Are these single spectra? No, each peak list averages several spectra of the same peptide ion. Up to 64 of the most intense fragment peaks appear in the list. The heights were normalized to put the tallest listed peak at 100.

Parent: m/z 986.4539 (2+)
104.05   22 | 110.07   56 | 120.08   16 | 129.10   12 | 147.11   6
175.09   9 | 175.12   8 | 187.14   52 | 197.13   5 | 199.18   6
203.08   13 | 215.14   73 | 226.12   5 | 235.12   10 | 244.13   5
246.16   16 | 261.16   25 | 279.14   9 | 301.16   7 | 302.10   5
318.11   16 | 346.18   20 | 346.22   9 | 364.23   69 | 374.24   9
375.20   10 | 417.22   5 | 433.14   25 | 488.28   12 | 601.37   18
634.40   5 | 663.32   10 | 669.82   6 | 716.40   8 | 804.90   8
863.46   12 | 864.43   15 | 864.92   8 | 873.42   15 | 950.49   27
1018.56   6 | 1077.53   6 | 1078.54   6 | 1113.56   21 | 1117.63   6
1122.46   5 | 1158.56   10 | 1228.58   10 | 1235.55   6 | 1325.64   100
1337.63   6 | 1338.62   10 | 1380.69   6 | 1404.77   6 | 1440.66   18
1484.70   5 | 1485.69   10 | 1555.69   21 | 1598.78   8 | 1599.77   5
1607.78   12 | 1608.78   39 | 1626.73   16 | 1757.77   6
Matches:
1. TLMADDPDYSFDILEAR (0.99)
Molecular formula: C86H130N20O31S
Calculated monoisotopic mass: 1970.8932 Da
Source protein: Putative L-lactate dehydrogenase operon regulatory protein (lldR, P0ACL7)
Residues: 89-105
Taxon: Escherichia coli
Marked peaks: 175.12 [y1], 246.16 [y2], 375.20 [y3], 488.28 [y4], 601.37 [y5], 716.40 [y6], 863.46 [y7], 950.49 [y8], 1113.56 [y9], 1228.58 [y10], 1325.64 [y11], 663.32 [y11++], 1440.66 [y12], 1555.69 [y13], 1626.73 [y14], 1757.77 [y15], 215.14 [b2], 346.18 [b3], 417.22 [b4], 197.13 [b2-H2O], 187.14 [a2], 175.09 [internal MA-CO], 203.08 [internal MA], 302.10 [internal ADD], 318.11 [internal MAD], 433.14 [internal MADD], 104.05 [immonium M], 120.08 [immonium F]

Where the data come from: Derived from Escherichia coli. Precursor fragmentation: HCD.